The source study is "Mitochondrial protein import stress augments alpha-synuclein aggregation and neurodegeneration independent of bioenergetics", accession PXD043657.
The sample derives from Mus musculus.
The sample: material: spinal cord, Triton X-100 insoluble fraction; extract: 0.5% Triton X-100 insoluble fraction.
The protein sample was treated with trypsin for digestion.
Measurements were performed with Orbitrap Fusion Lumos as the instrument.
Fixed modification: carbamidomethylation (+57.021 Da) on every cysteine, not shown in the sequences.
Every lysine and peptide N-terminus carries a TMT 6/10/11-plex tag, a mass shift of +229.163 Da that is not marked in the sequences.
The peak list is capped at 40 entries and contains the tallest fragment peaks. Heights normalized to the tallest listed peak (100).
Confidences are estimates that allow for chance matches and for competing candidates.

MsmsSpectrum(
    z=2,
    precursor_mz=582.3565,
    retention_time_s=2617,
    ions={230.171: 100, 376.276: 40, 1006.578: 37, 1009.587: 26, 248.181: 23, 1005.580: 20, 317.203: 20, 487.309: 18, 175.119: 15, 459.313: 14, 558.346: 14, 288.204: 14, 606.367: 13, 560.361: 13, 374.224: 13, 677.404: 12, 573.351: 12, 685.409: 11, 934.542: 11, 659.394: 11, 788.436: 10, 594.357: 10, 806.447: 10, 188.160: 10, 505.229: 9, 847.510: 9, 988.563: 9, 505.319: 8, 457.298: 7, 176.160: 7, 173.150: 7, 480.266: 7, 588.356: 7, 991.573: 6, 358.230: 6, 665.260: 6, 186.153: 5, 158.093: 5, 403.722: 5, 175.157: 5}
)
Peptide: SGLATEK
Match confidence: secure
Also possible: nothing close
Modifications: only the fixed ones
Formula: C45[13C]8H92N10[15N]2O16
Theoretical neutral mass: 1162.6963 Da
Mass error: +1.8 ppm
Intensity explained: 51%
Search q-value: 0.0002
Protein match: Cytoskeleton-associated protein 5 (Ckap5, A2AGT5)
Location: 505-511
Taxon: Mus musculus
Measured neutral mass: 1162.698 Da
Order not shown by the fragments: none
Interpreted peaks: 376.276 y1 | 505.319 y2 | 606.367 y3 | 677.404 y4 | 847.510 y6 | 317.203 b1 | 374.224 b2 | 487.309 b3 | 558.346 b4 | 659.394 b5 | 788.436 b6 | 588.356 y3-H2O | 459.313 a3 | 573.351 precursor-H2O 2+ | 230.171 whole tag